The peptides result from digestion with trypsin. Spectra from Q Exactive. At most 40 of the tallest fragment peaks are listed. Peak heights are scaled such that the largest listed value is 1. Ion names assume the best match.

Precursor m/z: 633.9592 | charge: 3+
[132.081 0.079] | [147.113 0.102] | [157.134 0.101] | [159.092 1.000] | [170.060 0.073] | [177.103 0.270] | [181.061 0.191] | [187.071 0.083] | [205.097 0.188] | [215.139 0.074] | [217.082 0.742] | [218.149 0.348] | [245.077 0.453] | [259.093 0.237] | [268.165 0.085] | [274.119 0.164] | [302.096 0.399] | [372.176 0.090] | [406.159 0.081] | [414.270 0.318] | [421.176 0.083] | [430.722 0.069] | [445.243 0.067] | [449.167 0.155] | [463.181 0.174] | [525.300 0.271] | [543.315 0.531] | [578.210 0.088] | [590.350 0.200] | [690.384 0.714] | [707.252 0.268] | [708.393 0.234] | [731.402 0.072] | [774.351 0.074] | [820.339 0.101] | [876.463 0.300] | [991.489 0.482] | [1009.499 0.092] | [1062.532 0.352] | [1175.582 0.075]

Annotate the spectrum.
159.092 immonium W; 217.082 a2; 690.384 y6-18; 543.315 y5-18; 991.489 y8-18; 245.077 b2; 302.096 b3; 1062.532 y9-18; 218.149 y2; 414.270 y4-18; 876.463 y7-18; 177.103 int. GF-28; 707.252 b6; 259.093 int. EE; 708.393 y6; 205.097 int. GF; 463.181 int. EGFE; 449.167 b4; 147.113 y1; 820.339 b7; 1009.499 y8; 372.176 int. EEI; 578.210 b5; 187.071 int. EG; 406.159 int. FEE; 215.139 int. TL

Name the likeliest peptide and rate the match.
DEGFEEIADWFETLAK (confident, 99%)